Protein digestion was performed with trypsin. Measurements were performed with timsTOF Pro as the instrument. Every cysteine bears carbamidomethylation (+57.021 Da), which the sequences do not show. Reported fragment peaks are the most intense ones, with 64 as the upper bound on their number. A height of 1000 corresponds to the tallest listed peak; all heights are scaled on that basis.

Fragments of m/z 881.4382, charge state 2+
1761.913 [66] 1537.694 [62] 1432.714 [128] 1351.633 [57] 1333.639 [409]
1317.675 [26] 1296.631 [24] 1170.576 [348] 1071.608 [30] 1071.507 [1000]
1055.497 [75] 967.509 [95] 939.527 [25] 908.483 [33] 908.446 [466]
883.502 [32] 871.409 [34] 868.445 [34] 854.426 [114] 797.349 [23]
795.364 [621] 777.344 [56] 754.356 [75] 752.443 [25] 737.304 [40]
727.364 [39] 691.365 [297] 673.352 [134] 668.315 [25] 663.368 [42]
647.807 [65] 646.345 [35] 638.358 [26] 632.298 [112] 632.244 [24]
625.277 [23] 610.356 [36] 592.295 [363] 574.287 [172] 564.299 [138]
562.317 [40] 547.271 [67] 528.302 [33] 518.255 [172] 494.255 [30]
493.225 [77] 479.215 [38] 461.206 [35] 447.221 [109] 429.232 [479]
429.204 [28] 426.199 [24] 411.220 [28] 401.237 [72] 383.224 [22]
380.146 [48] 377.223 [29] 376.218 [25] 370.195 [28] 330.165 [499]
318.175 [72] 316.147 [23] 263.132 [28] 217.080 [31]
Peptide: SEIVYVYIYNAEGNK 99%
Formula: C81H120N18O26
Bond coverage: 11 of 14
Measured neutral mass: 1760.862 Da
Peak assignments: 318.18 y3 | 447.22 y4 | 518.26 y5 | 632.30 y6 | 795.36 y7 | 908.45 y8 | 1071.51 y9 | 1170.58 y10 | 1333.64 y11 | 1432.71 y12 | 217.08 b2 | 330.17 b3 | 429.23 b4 | 592.30 b5 | 691.37 b6 | 854.43 b7 | 967.51 b8 | 429.20 y4-H2O | 777.34 y7-H2O | 411.22 b4-H2O | 574.29 b5-H2O | 673.35 b6-H2O | 401.24 a4 | 564.30 a5 | 663.37 a6 | 426.20 int YVY